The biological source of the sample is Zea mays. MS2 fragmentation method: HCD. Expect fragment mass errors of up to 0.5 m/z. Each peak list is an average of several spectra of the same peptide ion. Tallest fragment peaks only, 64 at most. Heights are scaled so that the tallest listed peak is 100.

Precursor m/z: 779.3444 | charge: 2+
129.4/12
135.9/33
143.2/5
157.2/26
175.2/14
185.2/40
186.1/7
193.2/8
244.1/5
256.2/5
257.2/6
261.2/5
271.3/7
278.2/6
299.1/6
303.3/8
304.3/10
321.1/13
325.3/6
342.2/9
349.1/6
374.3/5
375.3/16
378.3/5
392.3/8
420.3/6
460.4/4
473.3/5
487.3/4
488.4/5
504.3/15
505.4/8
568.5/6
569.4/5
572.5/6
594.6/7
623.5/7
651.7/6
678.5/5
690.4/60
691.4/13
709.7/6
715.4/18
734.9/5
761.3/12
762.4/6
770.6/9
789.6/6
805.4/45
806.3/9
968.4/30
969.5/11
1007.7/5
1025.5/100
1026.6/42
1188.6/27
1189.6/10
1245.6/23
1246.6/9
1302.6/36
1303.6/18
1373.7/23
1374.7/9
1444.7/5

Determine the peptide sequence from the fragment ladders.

Charge 2+ and m/z 779.3444 put the neutral mass of the precursor at 1556.674 Da.

The y ions, taken from the C-terminus, build up from water plus a proton (19.018):
y1 175.2: +156.2 = R
y2 304.3: +129.1 = E
y3 375.3: +71.0 = A
y4 504.3: +129.0 = E
y? 690.4: +186.1 = a mass that would fit W, or A + D, or E + G, or S + V
y? 805.4: +115.0 = D
y? 968.4: +163.0 = Y
y? 1025.5: +57.1 = G
y? 1188.6: +163.1 = Y
y? 1245.6: +57.0 = G
y? 1302.6: +57.0 = G
y? 1373.7: +71.1 = A
y? 1444.7: +71.0 = A
Spacing between the final y ion and MH+: 113.0 = L/I

The b-ion series, read from the N-terminus, with a start of 1.007 (one proton):
b2 185.2: +184.2 = a mass that would fit A + L/I, or P + S
b3 256.2: +71.0 = A

Combined: LAAGGYGYD[186.1 Da]EAER. These steps give only the mass of each gap. Read L as L or I.

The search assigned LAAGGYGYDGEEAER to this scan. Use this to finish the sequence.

- GE: calculated 186.064, observed 186.1
Whole peptide: calculated 1556.674 Da, measured 1556.674.

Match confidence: confident
Peak identities:
- y9, 1025.5
- y6, 690.4
- y7, 805.4
- y9 isotope, 1026.6
- b2, 185.2
- y12, 1302.6
- y8, 968.4
- y10, 1188.6
- a2 or y1-H2O, 157.2
- y11, 1245.6
- y13, 1373.7
- y12 isotope, 1303.6
- y3, 375.3
- y4, 504.3
- y1, 175.2
- y6 isotope, 691.4
- y8 isotope, 969.5
- y2, 304.3
- y10 isotope, 1189.6
- y13 isotope, 1374.7
- y7 isotope, 806.3
- y11 isotope, 1246.6
- prec-H2O++, 770.6
- a5, 342.2
- y11++, 623.5
- b7-H2O, 572.5
- b3, 256.2
- y14, 1444.7
- y4-NH3, 487.3